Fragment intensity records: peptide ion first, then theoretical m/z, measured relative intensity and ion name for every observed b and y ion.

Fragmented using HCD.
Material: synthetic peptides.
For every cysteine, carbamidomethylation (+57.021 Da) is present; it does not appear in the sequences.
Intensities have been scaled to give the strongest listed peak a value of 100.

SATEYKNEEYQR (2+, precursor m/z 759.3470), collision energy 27
> pico 159.076 intens. 12 "b2"
> pico 175.119 intens. 16 "y1"
> pico 260.124 intens. 16 "b3"
> pico 303.178 intens. 7 "y2"
> pico 389.167 intens. 30 "b4"
> pico 466.241 intens. 28 "y3"
> pico 483.736 intens. 9 "y7++"
> pico 552.230 intens. 17 "b5"
> pico 565.267 intens. 40 "y8++"
> pico 595.283 intens. 21 "y4"
> pico 629.789 intens. 21 "y9++"
> pico 672.291 intens. 3 "b11++"
> pico 680.312 intens. 100 "y10++"
> pico 680.325 intens. 100 "b6"
> pico 715.831 intens. 15 "y11++"
> pico 724.326 intens. 23 "y5"
> pico 794.368 intens. 9 "b7"
> pico 838.369 intens. 98 "y6"
> pico 923.411 intens. 9 "b8"
> pico 966.464 intens. 65 "y7"
> pico 1052.453 intens. 11 "b9"
> pico 1129.527 intens. 51 "y8"
> pico 1215.516 intens. 3 "b10"
> pico 1258.570 intens. 16 "y9"
> pico 1343.575 intens. 4 "b11"
> pico 1359.618 intens. 8 "y10"

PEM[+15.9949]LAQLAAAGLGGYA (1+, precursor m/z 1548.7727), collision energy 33
> pico 227.103 intens. 18 "b2"
> pico 253.118 intens. 3 "y2"
> pico 310.140 intens. 14 "y3"
> pico 374.138 intens. 100 "b3"
> pico 487.222 intens. 57 "b4"
> pico 558.259 intens. 57 "b5"
> pico 608.304 intens. 5 "y7"
> pico 679.341 intens. 3 "y8"
> pico 686.318 intens. 65 "b6"
> pico 750.378 intens. 2 "y9"
> pico 799.402 intens. 31 "b7"
> pico 863.462 intens. 2 "y10"
> pico 870.439 intens. 24 "b8"
> pico 941.476 intens. 14 "b9"
> pico 991.521 intens. 1 "y11"
> pico 1012.513 intens. 6 "b10"
> pico 1069.535 intens. 5 "b11"
> pico 1182.619 intens. 1 "b12"

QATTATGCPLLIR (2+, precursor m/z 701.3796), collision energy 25
> pico 175.119 intens. 17 "y1"
> pico 200.103 intens. 35 "b2"
> pico 288.203 intens. 16 "y2"
> pico 301.151 intens. 16 "b3"
> pico 401.287 intens. 9 "y3"
> pico 402.198 intens. 6 "b4"
> pico 465.266 intens. 2 "y8++"
> pico 473.235 intens. 10 "b5"
> pico 500.784 intens. 3 "y9++"
> pico 514.371 intens. 1 "y4"
> pico 551.308 intens. 5 "y10++"
> pico 574.283 intens. 5 "b6"
> pico 601.832 intens. 5 "y11++"
> pico 611.424 intens. 46 "y5"
> pico 631.305 intens. 4 "b7"
> pico 637.350 intens. 1 "y12++"
> pico 771.455 intens. 20 "y6"
> pico 791.335 intens. 2 "b8"
> pico 828.476 intens. 77 "y7"
> pico 929.524 intens. 100 "y8"
> pico 1000.561 intens. 42 "y9"
> pico 1101.609 intens. 33 "y10"
> pico 1114.556 intens. 1 "b11"
> pico 1202.656 intens. 42 "y11"
> pico 1227.640 intens. 2 "b12"
> pico 1273.693 intens. 4 "y12"

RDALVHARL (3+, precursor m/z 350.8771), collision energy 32
> pico 248.653 intens. 45 "y4++"
> pico 272.135 intens. 34 "b2"
> pico 288.203 intens. 7 "y2"
> pico 298.187 intens. 2 "y5++"
> pico 343.172 intens. 90 "b3"
> pico 346.696 intens. 1 "b6++"
> pico 354.729 intens. 1 "y6++"
> pico 359.240 intens. 68 "y3"
> pico 447.761 intens. 1 "y8++"
> pico 456.257 intens. 100 "b4"
> pico 496.299 intens. 87 "y4"
> pico 555.325 intens. 24 "b5"
> pico 595.367 intens. 16 "y5"
> pico 708.452 intens. 1 "y6"
> pico 779.489 intens. 1 "y7"
> pico 894.516 intens. 1 "y8"

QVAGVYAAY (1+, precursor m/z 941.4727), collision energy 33
> pico 182.081 intens. 17 "y1"
> pico 228.134 intens. 100 "b2"
> pico 253.118 intens. 32 "y2"
> pico 299.171 intens. 49 "b3"
> pico 324.155 intens. 7 "y3"
> pico 356.193 intens. 90 "b4"
> pico 455.261 intens. 37 "b5"
> pico 487.219 intens. 7 "y4"
> pico 618.325 intens. 13 "b6"
> pico 689.362 intens. 7 "b7"
> pico 760.399 intens. 12 "b8"

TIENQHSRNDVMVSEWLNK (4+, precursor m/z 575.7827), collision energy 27
> pico 147.113 intens. 7 "y1"
> pico 215.139 intens. 19 "b2"
> pico 261.156 intens. 20 "y2"
> pico 374.240 intens. 16 "y3"
> pico 388.701 intens. 10 "y6++"
> pico 399.187 intens. 10 "b10+++"
> pico 432.209 intens. 9 "b11+++"
> pico 438.235 intens. 1 "y7++"
> pico 475.889 intens. 1 "b12+++"
> pico 483.741 intens. 1 "b8++"
> pico 503.755 intens. 1 "y8++"
> pico 537.923 intens. 3 "b14+++"
> pico 553.289 intens. 2 "y9++"
> pico 560.319 intens. 39 "y4"
> pico 572.283 intens. 1 "y14+++"
> pico 598.276 intens. 53 "b10++"
> pico 647.810 intens. 100 "b11++"
> pico 652.983 intens. 2 "y16+++"
> pico 689.362 intens. 18 "y5"
> pico 695.997 intens. 41 "y17+++"
> pico 713.331 intens. 83 "b12++"
> pico 733.692 intens. 8 "y18+++"
> pico 762.865 intens. 16 "b13++"
> pico 776.394 intens. 75 "y6"
> pico 789.391 intens. 5 "y13++"
> pico 806.381 intens. 6 "b14++"
> pico 857.920 intens. 5 "y14++"
> pico 870.902 intens. 6 "b15++"
> pico 875.462 intens. 23 "y7"
> pico 1006.503 intens. 8 "y8"

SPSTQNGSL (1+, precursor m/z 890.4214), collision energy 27
> pico 185.092 intens. 24 "b2"
> pico 272.124 intens. 10 "b3"
> pico 373.172 intens. 17 "b4"
> pico 390.198 intens. 37 "y4"
> pico 501.230 intens. 100 "b5"
> pico 518.257 intens. 48 "y5"
> pico 615.273 intens. 69 "b6"
> pico 619.305 intens. 25 "y6"
> pico 672.295 intens. 35 "b7"
> pico 759.327 intens. 39 "b8"
> pico 803.389 intens. 18 "y8"

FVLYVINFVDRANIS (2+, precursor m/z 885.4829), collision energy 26
> pico 247.144 intens. 82 "b2"
> pico 360.228 intens. 47 "b3"
> pico 523.292 intens. 45 "b4"
> pico 560.315 intens. 17 "y5"
> pico 622.360 intens. 48 "b5"
> pico 675.342 intens. 29 "y6"
> pico 719.398 intens. 16 "b12++"
> pico 735.444 intens. 25 "b6"
> pico 762.414 intens. 17 "y13++"
> pico 774.410 intens. 30 "y7"
> pico 776.420 intens. 29 "b13++"
> pico 832.962 intens. 35 "b14++"
> pico 849.487 intens. 21 "b7"
> pico 921.479 intens. 100 "y8"
> pico 1035.522 intens. 95 "y9"
> pico 1148.606 intens. 95 "y10"
> pico 1247.674 intens. 45 "y11"
> pico 1366.752 intens. 10 "b11"
> pico 1410.738 intens. 32 "y12"
> pico 1523.822 intens. 13 "y13"
> pico 1551.832 intens. 15 "b13"